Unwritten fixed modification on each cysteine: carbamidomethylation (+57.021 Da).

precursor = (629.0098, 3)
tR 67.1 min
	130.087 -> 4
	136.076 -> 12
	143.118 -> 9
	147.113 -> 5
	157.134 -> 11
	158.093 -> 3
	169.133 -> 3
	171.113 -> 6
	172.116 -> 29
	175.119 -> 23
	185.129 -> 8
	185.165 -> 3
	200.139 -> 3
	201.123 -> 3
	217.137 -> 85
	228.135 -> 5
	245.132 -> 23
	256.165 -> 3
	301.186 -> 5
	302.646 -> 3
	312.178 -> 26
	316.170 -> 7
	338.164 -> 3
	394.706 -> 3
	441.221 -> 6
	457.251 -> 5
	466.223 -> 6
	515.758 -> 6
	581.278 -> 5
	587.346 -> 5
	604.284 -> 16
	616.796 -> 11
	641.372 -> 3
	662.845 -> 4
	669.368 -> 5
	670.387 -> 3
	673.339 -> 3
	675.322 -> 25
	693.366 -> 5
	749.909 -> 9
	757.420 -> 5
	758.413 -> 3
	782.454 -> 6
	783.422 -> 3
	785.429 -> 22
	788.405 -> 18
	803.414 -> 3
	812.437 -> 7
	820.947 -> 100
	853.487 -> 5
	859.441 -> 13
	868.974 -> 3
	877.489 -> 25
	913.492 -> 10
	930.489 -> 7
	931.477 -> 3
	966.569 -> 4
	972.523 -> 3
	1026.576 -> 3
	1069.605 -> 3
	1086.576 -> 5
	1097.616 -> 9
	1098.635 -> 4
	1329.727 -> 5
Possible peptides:
1. MLAALREQLALAYEHR (99%)
Mods: none | Formula: C83H137N25O23S | Calculated monoisotopic mass: 1884.0040 Da | Error: +1.9 ppm | Explained intensity: 74% | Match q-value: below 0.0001 | Source protein: Teichoic acid biosynthesis protein (MXAN_1404, Q1DCG2) | Position in protein: 340-355 | Species: Myxococcus xanthus
Marked peaks:
175.119: y1
312.178: y2
441.221: y3
604.284: y4
302.646: y4 2+
675.322: y5
338.164: y5 2+
788.405: y6
394.706: y6 2+
859.441: y7
972.523: y8
693.366: y11 2+
749.909: y12 2+
820.947: y14 2+
877.489: y15 2+
245.132: b2
316.170: b3
785.429: b7
913.492: b8
457.251: b8 2+
1026.576: b9
1097.616: b10
641.372: b12 2+
158.093: y1-NH3
812.437: y14-NH3 2+
868.974: y15-NH3 2+
217.137: a2
157.134: int LA-CO
185.129: int LA
256.165: int LAA
136.076: immonium Y

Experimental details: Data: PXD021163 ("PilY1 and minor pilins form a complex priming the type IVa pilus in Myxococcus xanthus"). This one is from Myxococcus xanthus DK 1622. The sample: strain: DK1622 derivative. For digestion, trypsin was used. The instrument in this experiment was Q Exactive.